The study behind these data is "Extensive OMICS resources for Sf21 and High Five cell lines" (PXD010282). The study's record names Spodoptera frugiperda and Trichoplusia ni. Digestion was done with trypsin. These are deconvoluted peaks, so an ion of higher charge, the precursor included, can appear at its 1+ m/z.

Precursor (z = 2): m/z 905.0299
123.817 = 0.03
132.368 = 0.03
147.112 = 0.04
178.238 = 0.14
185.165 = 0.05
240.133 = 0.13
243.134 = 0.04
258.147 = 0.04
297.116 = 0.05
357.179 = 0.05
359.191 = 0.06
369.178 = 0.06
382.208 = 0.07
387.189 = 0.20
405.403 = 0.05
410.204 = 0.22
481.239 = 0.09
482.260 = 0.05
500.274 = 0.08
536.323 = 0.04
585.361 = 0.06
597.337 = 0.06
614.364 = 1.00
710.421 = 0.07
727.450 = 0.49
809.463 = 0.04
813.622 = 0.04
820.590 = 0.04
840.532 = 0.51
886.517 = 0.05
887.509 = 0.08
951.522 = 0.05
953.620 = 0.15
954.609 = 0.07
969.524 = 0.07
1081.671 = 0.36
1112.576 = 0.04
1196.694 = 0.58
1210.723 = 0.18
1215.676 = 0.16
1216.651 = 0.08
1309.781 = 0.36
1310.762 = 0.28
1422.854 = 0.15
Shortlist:
1) GSLEILDQLLLPLQTR: confident
PTMs: none | Bond coverage: 9 of 15 | Protein: Methylthioribose-1-phosphate isomerase (LOC113500626, A0A7E5W9F6) | Location: 11-26 | Taxon: Trichoplusia ni | Observed mass: 1808.045 Da | Order taken from the database: G1-L3, P12-R16
Peak annotations: 240.133 is b3-H2O, 243.134 is internal LE, 258.147 is b3, 357.179 is internal LDQ, 359.191 is a4, 369.178 is b4-H2O, 387.189 is b4, 482.260 is b5-H2O, 500.274 is b5, 597.337 is y5-NH3, 614.364 is y5, 710.421 is y6-NH3, 727.450 is y6, 840.532 is y7, 951.522 is b9-H2O, 953.620 is y8, 969.524 is b9, 1081.671 is y9, 1196.694 is y10, 1309.781 is y11, 1422.854 is y12